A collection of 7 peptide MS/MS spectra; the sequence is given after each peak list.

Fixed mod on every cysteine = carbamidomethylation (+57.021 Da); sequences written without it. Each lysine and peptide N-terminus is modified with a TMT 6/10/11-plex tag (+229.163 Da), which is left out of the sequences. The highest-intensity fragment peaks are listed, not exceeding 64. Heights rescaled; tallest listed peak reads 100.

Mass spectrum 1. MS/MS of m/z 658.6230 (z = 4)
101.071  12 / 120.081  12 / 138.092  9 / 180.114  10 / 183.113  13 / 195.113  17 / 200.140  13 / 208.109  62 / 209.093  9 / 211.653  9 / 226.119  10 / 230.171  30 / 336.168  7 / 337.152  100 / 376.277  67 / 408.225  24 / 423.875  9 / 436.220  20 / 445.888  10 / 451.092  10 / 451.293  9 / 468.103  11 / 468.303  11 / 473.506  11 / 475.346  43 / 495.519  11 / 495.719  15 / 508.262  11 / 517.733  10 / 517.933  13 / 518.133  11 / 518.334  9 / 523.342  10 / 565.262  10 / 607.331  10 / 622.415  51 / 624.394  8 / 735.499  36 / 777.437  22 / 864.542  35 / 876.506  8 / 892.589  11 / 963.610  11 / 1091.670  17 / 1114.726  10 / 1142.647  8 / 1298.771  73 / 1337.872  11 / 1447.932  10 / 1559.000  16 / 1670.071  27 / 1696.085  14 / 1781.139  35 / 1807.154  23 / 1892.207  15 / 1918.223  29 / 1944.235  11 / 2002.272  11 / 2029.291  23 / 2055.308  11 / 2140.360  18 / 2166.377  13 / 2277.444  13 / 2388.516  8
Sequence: YDVLGVIDSCKEAVTFK
P(correct): 0.90
Labelled peaks:
101.071  12 unassigned / 120.081  12 immonium F / 138.092  9 unassigned / 180.114  10 unassigned / 183.113  13 unassigned / 195.113  17 unassigned / 200.140  13 unassigned / 208.109  62 unassigned / 209.093  9 unassigned / 211.653  9 unassigned / 226.119  10 unassigned / 230.171  30 tag ion / 336.168  7 unassigned / 337.152  100 unassigned / 376.277  67 y1 / 408.225  24 unassigned / 423.875  9 unassigned / 436.220  20 unassigned / 445.888  10 unassigned / 451.092  10 unassigned / 451.293  9 unassigned / 468.103  11 unassigned / 468.303  11 unassigned / 473.506  11 unassigned / 475.346  43 unassigned / 495.519  11 unassigned / 495.719  15 unassigned / 508.262  11 b2 / 517.733  10 unassigned / 517.933  13 unassigned / 518.133  11 unassigned / 518.334  9 unassigned / 523.342  10 y2 / 565.262  10 unassigned / 607.331  10 b3 / 622.415  51 unassigned / 624.394  8 y3 / 735.499  36 unassigned / 777.437  22 b5 / 864.542  35 unassigned / 876.506  8 b6 / 892.589  11 unassigned / 963.610  11 unassigned / 1091.670  17 unassigned / 1114.726  10 unassigned / 1142.647  8 unassigned / 1298.771  73 unassigned / 1337.872  11 unassigned / 1447.932  10 unassigned / 1559.000  16 unassigned / 1670.071  27 unassigned / 1696.085  14 unassigned / 1781.139  35 unassigned / 1807.154  23 unassigned / 1892.207  15 unassigned / 1918.223  29 unassigned / 1944.235  11 unassigned / 2002.272  11 unassigned / 2029.291  23 unassigned / 2055.308  11 unassigned / 2140.360  18 unassigned / 2166.377  13 unassigned / 2277.444  13 unassigned / 2388.516  8 unassigned

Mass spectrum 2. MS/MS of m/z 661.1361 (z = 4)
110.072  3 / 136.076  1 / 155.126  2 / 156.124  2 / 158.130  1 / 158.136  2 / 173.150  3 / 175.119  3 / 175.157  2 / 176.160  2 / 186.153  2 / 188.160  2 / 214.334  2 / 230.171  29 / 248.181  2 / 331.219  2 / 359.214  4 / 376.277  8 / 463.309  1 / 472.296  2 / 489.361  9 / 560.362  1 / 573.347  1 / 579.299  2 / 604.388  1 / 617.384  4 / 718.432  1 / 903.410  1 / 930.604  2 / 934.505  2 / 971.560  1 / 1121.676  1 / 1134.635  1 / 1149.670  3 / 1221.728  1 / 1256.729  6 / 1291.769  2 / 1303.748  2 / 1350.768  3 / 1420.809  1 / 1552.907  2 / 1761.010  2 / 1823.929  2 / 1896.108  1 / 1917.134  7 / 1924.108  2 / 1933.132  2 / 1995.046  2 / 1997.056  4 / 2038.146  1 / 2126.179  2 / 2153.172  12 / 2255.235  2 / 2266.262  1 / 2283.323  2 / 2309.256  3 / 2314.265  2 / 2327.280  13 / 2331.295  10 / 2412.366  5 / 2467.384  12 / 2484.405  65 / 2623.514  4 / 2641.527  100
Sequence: ELTKQYEKSENDLK
P(correct): 0.99
Labelled peaks:
110.072  3 unassigned / 136.076  1 immonium Y / 155.126  2 unassigned / 156.124  2 unassigned / 158.130  1 unassigned / 158.136  2 unassigned / 173.150  3 unassigned / 175.119  3 unassigned / 175.157  2 unassigned / 176.160  2 unassigned / 186.153  2 unassigned / 188.160  2 unassigned / 214.334  2 unassigned / 230.171  29 tag ion / 248.181  2 unassigned / 331.219  2 a1 / 359.214  4 b1 / 376.277  8 y1 / 463.309  1 unassigned / 472.296  2 b2 / 489.361  9 y2 / 560.362  1 unassigned / 573.347  1 b3 / 579.299  2 unassigned / 604.388  1 y3 / 617.384  4 unassigned / 718.432  1 y4 / 903.410  1 unassigned / 930.604  2 b4 / 934.505  2 y6 / 971.560  1 unassigned / 1121.676  1 unassigned / 1134.635  1 unassigned / 1149.670  3 unassigned / 1221.728  1 b6 / 1256.729  6 unassigned / 1291.769  2 y7 / 1303.748  2 unassigned / 1350.768  3 b7 / 1420.809  1 y8 / 1552.907  2 unassigned / 1761.010  2 unassigned / 1823.929  2 unassigned / 1896.108  1 a10 / 1917.134  7 unassigned / 1924.108  2 b10 / 1933.132  2 unassigned / 1995.046  2 unassigned / 1997.056  4 unassigned / 2038.146  1 b11 / 2126.179  2 unassigned / 2153.172  12 b12 / 2255.235  2 unassigned / 2266.262  1 b13 / 2283.323  2 y13 / 2309.256  3 unassigned / 2314.265  2 unassigned / 2327.280  13 unassigned / 2331.295  10 unassigned / 2412.366  5 unassigned / 2467.384  12 unassigned / 2484.405  65 unassigned / 2623.514  4 unassigned / 2641.527  100 precursor

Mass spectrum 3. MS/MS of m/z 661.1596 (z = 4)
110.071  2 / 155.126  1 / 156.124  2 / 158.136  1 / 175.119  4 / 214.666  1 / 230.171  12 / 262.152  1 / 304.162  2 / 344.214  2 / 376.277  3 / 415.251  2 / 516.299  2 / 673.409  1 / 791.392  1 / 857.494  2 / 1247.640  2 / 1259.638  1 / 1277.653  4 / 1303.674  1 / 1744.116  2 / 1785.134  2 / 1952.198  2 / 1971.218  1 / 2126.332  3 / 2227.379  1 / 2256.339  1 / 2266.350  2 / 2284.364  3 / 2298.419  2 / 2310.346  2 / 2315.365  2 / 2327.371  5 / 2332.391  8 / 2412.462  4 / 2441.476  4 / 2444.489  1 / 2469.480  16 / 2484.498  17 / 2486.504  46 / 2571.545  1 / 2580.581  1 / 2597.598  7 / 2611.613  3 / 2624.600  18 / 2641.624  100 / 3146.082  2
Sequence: NATPTKSIKRPSPAEK
P(correct): 0.90
Labelled peaks:
110.071  2 unassigned / 155.126  1 unassigned / 156.124  2 unassigned / 158.136  1 unassigned / 175.119  4 unassigned / 214.666  1 unassigned / 230.171  12 tag ion / 262.152  1 unassigned / 304.162  2 unassigned / 344.214  2 b1 / 376.277  3 y1 / 415.251  2 b2 / 516.299  2 b3 / 673.409  1 y4 / 791.392  1 unassigned / 857.494  2 y6 / 1247.640  2 unassigned / 1259.638  1 unassigned / 1277.653  4 unassigned / 1303.674  1 unassigned / 1744.116  2 unassigned / 1785.134  2 b10 / 1952.198  2 b12-17 / 1971.218  1 unassigned / 2126.332  3 y13 / 2227.379  1 y14 / 2256.339  1 unassigned / 2266.350  2 b15 / 2284.364  3 unassigned / 2298.419  2 y15 / 2310.346  2 unassigned / 2315.365  2 unassigned / 2327.371  5 unassigned / 2332.391  8 unassigned / 2412.462  4 unassigned / 2441.476  4 unassigned / 2444.489  1 unassigned / 2469.480  16 unassigned / 2484.498  17 unassigned / 2486.504  46 unassigned / 2571.545  1 unassigned / 2580.581  1 unassigned / 2597.598  7 unassigned / 2611.613  3 unassigned / 2624.600  18 unassigned / 2641.624  100 precursor / 3146.082  2 unassigned

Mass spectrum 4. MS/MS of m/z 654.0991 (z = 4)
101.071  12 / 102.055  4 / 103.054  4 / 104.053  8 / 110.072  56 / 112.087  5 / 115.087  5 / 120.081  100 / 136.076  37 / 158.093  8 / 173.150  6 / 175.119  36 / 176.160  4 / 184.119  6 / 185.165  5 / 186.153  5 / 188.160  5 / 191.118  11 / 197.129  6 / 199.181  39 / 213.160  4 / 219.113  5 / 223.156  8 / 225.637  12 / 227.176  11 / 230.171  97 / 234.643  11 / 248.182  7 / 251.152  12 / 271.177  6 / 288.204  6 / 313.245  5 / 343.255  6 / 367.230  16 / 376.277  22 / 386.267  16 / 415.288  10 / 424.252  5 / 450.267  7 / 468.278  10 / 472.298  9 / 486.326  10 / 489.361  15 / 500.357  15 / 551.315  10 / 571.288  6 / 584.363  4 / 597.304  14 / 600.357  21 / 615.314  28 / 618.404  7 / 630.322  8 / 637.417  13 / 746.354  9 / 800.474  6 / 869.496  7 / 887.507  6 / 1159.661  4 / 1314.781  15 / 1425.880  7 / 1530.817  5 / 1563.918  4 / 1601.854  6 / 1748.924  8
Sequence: HTM[Oxidation]MFSATFPKEIQMLAR
P(correct): 0.90
Labelled peaks:
101.071  12 immonium Q / 102.055  4 immonium E / 103.054  4 unassigned / 104.053  8 immonium M / 110.072  56 immonium H / 112.087  5 immonium R-17 / 115.087  5 unassigned / 120.081  100 immonium F / 136.076  37 unassigned / 158.093  8 y1-17 / 173.150  6 unassigned / 175.119  36 y1 / 176.160  4 unassigned / 184.119  6 b1^2 / 185.165  5 unassigned / 186.153  5 unassigned / 188.160  5 unassigned / 191.118  11 unassigned / 197.129  6 unassigned / 199.181  39 unassigned / 213.160  4 unassigned / 219.113  5 unassigned / 223.156  8 unassigned / 225.637  12 b2-18^2 / 227.176  11 unassigned / 230.171  97 tag ion / 234.643  11 b2^2 / 248.182  7 unassigned / 251.152  12 unassigned / 271.177  6 unassigned / 288.204  6 unassigned / 313.245  5 unassigned / 343.255  6 unassigned / 367.230  16 b1 / 376.277  22 unassigned / 386.267  16 unassigned / 415.288  10 unassigned / 424.252  5 unassigned / 450.267  7 b2-18 / 468.278  10 b2 / 472.298  9 unassigned / 486.326  10 unassigned / 489.361  15 unassigned / 500.357  15 unassigned / 551.315  10 b3-64 / 571.288  6 unassigned / 584.363  4 internal PKE / 597.304  14 b3-18 / 600.357  21 y8-18^2 / 615.314  28 b3 / 618.404  7 unassigned / 630.322  8 unassigned / 637.417  13 unassigned / 746.354  9 b4 / 800.474  6 unassigned / 869.496  7 unassigned / 887.507  6 unassigned / 1159.661  4 unassigned / 1314.781  15 y9 / 1425.880  7 unassigned / 1530.817  5 unassigned / 1563.918  4 unassigned / 1601.854  6 unassigned / 1748.924  8 unassigned

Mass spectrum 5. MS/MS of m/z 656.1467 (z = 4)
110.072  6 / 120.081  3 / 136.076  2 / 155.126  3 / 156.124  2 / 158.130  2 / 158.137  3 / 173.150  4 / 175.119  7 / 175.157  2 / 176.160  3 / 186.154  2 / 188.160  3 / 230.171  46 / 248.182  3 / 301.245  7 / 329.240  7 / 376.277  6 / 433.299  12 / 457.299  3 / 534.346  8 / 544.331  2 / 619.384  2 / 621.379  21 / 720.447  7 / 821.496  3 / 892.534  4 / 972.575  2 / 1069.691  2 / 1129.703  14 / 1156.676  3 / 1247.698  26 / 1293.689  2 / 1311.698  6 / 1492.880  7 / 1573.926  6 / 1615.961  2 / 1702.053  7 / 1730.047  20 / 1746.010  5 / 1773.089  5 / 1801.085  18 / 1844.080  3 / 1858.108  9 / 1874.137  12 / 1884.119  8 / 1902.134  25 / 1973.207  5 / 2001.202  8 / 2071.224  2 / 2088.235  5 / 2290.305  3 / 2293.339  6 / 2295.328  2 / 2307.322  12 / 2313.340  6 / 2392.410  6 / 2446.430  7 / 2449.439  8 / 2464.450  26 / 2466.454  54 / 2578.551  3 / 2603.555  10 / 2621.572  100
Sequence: VQSLKDKNEATVSTGK
P(correct): 0.99
Labelled peaks:
110.072  6 unassigned / 120.081  3 unassigned / 136.076  2 unassigned / 155.126  3 unassigned / 156.124  2 unassigned / 158.130  2 unassigned / 158.137  3 unassigned / 173.150  4 unassigned / 175.119  7 unassigned / 175.157  2 unassigned / 176.160  3 unassigned / 186.154  2 unassigned / 188.160  3 unassigned / 230.171  46 tag ion / 248.182  3 unassigned / 301.245  7 a1 / 329.240  7 b1 / 376.277  6 y1 / 433.299  12 y2 / 457.299  3 b2 / 534.346  8 y3 / 544.331  2 b3 / 619.384  2 unassigned / 621.379  21 y4 / 720.447  7 y5 / 821.496  3 y6 / 892.534  4 y7 / 972.575  2 unassigned / 1069.691  2 unassigned / 1129.703  14 b6 / 1156.676  3 unassigned / 1247.698  26 unassigned / 1293.689  2 unassigned / 1311.698  6 unassigned / 1492.880  7 y10 / 1573.926  6 unassigned / 1615.961  2 unassigned / 1702.053  7 a9 / 1730.047  20 b9 / 1746.010  5 unassigned / 1773.089  5 a10 / 1801.085  18 b10 / 1844.080  3 unassigned / 1858.108  9 unassigned / 1874.137  12 a11 / 1884.119  8 b11-18 / 1902.134  25 b11 / 1973.207  5 a12 / 2001.202  8 b12 / 2071.224  2 b13-17 / 2088.235  5 b13 / 2290.305  3 unassigned / 2293.339  6 y15 / 2295.328  2 unassigned / 2307.322  12 unassigned / 2313.340  6 unassigned / 2392.410  6 unassigned / 2446.430  7 unassigned / 2449.439  8 unassigned / 2464.450  26 unassigned / 2466.454  54 unassigned / 2578.551  3 unassigned / 2603.555  10 unassigned / 2621.572  100 precursor

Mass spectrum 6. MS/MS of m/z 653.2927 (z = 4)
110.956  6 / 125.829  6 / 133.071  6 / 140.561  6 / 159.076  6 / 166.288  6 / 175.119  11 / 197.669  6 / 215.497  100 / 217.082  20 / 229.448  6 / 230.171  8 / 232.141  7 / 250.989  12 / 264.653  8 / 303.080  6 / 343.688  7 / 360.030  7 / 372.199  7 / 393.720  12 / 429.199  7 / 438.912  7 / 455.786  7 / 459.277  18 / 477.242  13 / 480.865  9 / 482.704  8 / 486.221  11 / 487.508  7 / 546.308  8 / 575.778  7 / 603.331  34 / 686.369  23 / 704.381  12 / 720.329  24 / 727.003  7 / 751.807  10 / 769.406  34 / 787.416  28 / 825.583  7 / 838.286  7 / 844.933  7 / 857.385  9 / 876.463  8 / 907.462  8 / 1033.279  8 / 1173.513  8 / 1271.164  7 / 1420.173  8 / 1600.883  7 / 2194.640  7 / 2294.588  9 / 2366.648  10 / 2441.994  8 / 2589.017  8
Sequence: AASSGTTASEGSSDGSGNHNEGSTGR
P(correct): 0.90
Labelled peaks:
110.956  6 unassigned / 125.829  6 unassigned / 133.071  6 unassigned / 140.561  6 unassigned / 159.076  6 unassigned / 166.288  6 unassigned / 175.119  11 y1 / 197.669  6 unassigned / 215.497  100 unassigned / 217.082  20 unassigned / 229.448  6 unassigned / 230.171  8 tag ion / 232.141  7 y2 / 250.989  12 unassigned / 264.653  8 unassigned / 303.080  6 unassigned / 343.688  7 unassigned / 360.030  7 unassigned / 372.199  7 unassigned / 393.720  12 unassigned / 429.199  7 y8^2 / 438.912  7 unassigned / 455.786  7 unassigned / 459.277  18 b3 / 477.242  13 y5 / 480.865  9 unassigned / 482.704  8 unassigned / 486.221  11 y9^2 / 487.508  7 unassigned / 546.308  8 b4 / 575.778  7 unassigned / 603.331  34 b5 / 686.369  23 b6-18 / 704.381  12 b6 / 720.329  24 y7 / 727.003  7 unassigned / 751.807  10 unassigned / 769.406  34 unassigned / 787.416  28 b7-18 / 825.583  7 unassigned / 838.286  7 unassigned / 844.933  7 unassigned / 857.385  9 y8 / 876.463  8 b8 / 907.462  8 unassigned / 1033.279  8 unassigned / 1173.513  8 unassigned / 1271.164  7 unassigned / 1420.173  8 unassigned / 1600.883  7 unassigned / 2194.640  7 unassigned / 2294.588  9 unassigned / 2366.648  10 unassigned / 2441.994  8 unassigned / 2589.017  8 unassigned

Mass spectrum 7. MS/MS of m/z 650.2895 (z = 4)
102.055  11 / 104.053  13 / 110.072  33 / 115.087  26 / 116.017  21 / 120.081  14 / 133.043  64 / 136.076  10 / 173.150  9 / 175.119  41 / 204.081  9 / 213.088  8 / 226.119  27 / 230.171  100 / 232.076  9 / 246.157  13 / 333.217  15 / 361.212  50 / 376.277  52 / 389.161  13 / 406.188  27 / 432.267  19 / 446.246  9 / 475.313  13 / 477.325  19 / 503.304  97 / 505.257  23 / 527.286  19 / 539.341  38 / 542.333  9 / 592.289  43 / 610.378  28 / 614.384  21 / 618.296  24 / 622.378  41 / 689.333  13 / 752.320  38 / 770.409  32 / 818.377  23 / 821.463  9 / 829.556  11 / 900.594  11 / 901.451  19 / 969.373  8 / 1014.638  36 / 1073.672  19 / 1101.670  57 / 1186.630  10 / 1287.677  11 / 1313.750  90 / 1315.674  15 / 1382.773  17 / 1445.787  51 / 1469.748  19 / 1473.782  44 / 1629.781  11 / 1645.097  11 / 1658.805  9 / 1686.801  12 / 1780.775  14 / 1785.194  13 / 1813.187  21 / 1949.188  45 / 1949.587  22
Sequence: MPCAELVREPGCGCCSVCAR
P(correct): 0.99
Labelled peaks:
102.055  11 immonium E / 104.053  13 immonium M / 110.072  33 unassigned / 115.087  26 unassigned / 116.017  21 unassigned / 120.081  14 unassigned / 133.043  64 immonium C(cam) / 136.076  10 unassigned / 173.150  9 unassigned / 175.119  41 y1 / 204.081  9 unassigned / 213.088  8 unassigned / 226.119  27 unassigned / 230.171  100 tag ion / 232.076  9 unassigned / 246.157  13 y2 / 333.217  15 a1 / 361.212  50 b1 / 376.277  52 unassigned / 389.161  13 y3-17 / 406.188  27 y3 / 432.267  19 unassigned / 446.246  9 unassigned / 475.313  13 unassigned / 477.325  19 unassigned / 503.304  97 unassigned / 505.257  23 y4 / 527.286  19 unassigned / 539.341  38 unassigned / 542.333  9 unassigned / 592.289  43 y5 / 610.378  28 unassigned / 614.384  21 unassigned / 618.296  24 b3 / 622.378  41 unassigned / 689.333  13 b4 / 752.320  38 y6 / 770.409  32 unassigned / 818.377  23 b5 / 821.463  9 unassigned / 829.556  11 unassigned / 900.594  11 unassigned / 901.451  19 unassigned / 969.373  8 y8 / 1014.638  36 unassigned / 1073.672  19 unassigned / 1101.670  57 unassigned / 1186.630  10 b8 / 1287.677  11 a9 / 1313.750  90 unassigned / 1315.674  15 b9 / 1382.773  17 unassigned / 1445.787  51 unassigned / 1469.748  19 b11 / 1473.782  44 unassigned / 1629.781  11 b12 / 1645.097  11 unassigned / 1658.805  9 a13 / 1686.801  12 b13 / 1780.775  14 y15 / 1785.194  13 unassigned / 1813.187  21 unassigned / 1949.188  45 unassigned / 1949.587  22 unassigned

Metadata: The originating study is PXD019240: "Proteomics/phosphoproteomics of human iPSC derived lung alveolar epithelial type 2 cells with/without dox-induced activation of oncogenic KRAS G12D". The biological material was derived from Homo sapiens. The proteins were cleaved with trypsin. The measurements were made on Q Exactive HF-X. Where isotope peaks gave a fragment's charge, it was converted to its singly charged m/z.